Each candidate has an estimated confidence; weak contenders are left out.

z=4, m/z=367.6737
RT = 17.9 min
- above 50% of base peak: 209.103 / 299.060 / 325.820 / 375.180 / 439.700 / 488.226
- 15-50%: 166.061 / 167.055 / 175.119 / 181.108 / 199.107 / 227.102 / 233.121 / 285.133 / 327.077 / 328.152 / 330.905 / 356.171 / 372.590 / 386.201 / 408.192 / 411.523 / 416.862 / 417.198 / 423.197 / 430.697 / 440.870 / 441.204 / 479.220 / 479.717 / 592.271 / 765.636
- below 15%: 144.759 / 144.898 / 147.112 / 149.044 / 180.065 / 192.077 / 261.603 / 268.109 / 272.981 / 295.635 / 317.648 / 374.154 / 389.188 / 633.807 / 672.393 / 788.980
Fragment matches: 175.12 is y1 +R | 375.18 is y6++ | 439.70 is y7++ +E | 488.23 is y8++ +P | 325.82 is y8+++ | 592.27 is y10++ +AH | 440.87 is y11+++ +H | 330.91 is y11++++ | 285.13 is b2 +FH | 356.17 is b3 +A | 430.70 is y7-H2O++ | 479.22 is y8-H2O++ | 479.72 is y8-NH3++ | 181.11 is int HA-CO | 199.11 is int PE-CO | 209.10 is int HA | 227.10 is int PE
Top hit: FHAHPESSERDR
How sure: 99%
Mass error: +0.4 ppm
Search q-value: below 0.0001
Source protein: Myomegalin (PDE4DIP, Q5VU43)
Protein's organism: Homo sapiens
Observed mass: 1466.666 Da
Stretches of unproven order: S7-D11

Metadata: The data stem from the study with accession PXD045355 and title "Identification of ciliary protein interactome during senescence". Organism of origin: Homo sapiens. Sample conditions: strain: RPTEC/TERT1; material: renal proximal tubular epithelial cells; genotype: APEX2 only; extract: streptavidin enrichment of biotinylated proteins. Proteolytic enzyme: trypsin. The instrument was Q Exactive.